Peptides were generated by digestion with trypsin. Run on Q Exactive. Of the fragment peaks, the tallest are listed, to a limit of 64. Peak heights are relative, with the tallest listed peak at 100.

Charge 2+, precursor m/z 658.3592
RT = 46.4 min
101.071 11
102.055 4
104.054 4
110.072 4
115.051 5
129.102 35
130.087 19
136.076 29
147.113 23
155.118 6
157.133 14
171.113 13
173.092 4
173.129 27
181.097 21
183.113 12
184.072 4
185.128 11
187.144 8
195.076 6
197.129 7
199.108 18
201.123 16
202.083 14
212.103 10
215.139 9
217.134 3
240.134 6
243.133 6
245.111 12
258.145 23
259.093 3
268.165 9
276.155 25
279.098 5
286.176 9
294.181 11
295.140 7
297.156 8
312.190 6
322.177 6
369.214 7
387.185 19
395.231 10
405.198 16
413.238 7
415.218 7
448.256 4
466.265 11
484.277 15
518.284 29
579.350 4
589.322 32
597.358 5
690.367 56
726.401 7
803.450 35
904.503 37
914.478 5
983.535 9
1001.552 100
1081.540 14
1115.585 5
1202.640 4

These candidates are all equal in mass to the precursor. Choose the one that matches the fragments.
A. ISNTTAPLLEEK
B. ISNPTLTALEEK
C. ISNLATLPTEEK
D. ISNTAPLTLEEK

Option B. The matched b and y ions number 8 for A, 11 for B, 7 for C and 8 for D.

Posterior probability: 0.99
Assigned peaks:
mz,ion
102.06,immonium E
129.10,y1-H2O
130.09,y1-NH3
147.11,y1
157.13,internal AL-CO
171.11,internal PT-CO
173.09,internal TA
173.13,a2
181.10,internal PT-H2O
183.11,b2-H2O
184.07,internal SN-H2O
185.13,internal AL
187.14,internal TL-CO
197.13,internal TL-H2O
199.11,internal PT
201.12,b2
202.08,internal SN
212.10,internal NP
215.14,internal TL
243.13,internal LE
258.15,y2-H2O
259.09,internal EE
268.17,internal LTA-H2O
276.16,y2
286.18,internal LTA
294.18,internal PTL-H2O
297.16,b3-H2O
312.19,internal PTL
387.19,y3-H2O
405.20,y3
413.24,internal PTLT
415.22,internal TALE
484.28,internal PTLTA
518.28,y4
589.32,y5
597.36,internal PTLTAL
690.37,y6
803.45,y7
904.50,y8
983.54,y9-H2O
1001.55,y9
1115.59,y10